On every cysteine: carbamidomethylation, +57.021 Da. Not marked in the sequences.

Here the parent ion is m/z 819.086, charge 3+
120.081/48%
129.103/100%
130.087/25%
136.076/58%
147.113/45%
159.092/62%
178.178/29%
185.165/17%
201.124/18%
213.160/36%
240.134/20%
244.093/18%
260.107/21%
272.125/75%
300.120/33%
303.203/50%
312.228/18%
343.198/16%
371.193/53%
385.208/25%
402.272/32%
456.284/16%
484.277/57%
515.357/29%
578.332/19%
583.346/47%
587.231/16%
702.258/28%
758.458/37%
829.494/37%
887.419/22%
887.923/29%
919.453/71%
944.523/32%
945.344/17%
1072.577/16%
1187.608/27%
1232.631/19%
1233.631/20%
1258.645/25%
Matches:
- GDVVLVVPSDSEADQDAGWLVGVK (confident)
Formula: C108H171N27O38; Theoretical neutral mass: 2454.2278 Da; Share of listed intensity explained: 71%; Bonds covered: 15 of 23; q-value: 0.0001; Observed mass: 2454.236 Da; Residues whose order the peaks leave open: G1-V3, P8-E12, G18-W19, G22-V23
Assignments:
* 147.11 = y1 +K
* 303.20 = y3 +GV
* 402.27 = y4 +V
* 515.36 = y5 +L
* 758.46 = y7 +GW
* 829.49 = y8 +A
* 944.52 = y9 +D
* 1072.58 = y10 +Q
* 1187.61 = y11 +D
* 1258.65 = y12 +A
* 887.42 = y17++
* 272.13 = b3 +GDV
* 371.19 = b4 +V
* 484.28 = b5 +L
* 583.35 = b6 +V
* 129.10 = y1-H2O
* 130.09 = y1-NH3
* 343.20 = a4
* 456.28 = a5
* 185.17 = int(VL-CO)
* 213.16 = int(VL)
* 244.09 = int(DQ)
* 300.12 = int(PSD)
* 312.23 = int(VVL)
* 587.23 = int(PSDSEA)
* 159.09 = imm(W)
* 887.92 = y17++ isotope

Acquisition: The study develops StrucGP, an algorithm for interpreting site-specific N-glycan structures on intact glycopeptides from tandem mass spectra. Intact glycopeptides from mouse brain, Drosophila cells and a mixture of four standard glycoproteins were analysed, using different combinations of desalting and enrichment columns and exoglycosidase digestions (sialidase, fucosidase, hexosaminidase, galactosidase) to validate the structure assignments. The sample: organism: Mus musculus; material: brain; treatment: hexosaminidase. The proteins had been digested by trypsin. Spectra were acquired by HCD fragmentation; the instrument was Orbitrap Fusion Lumos.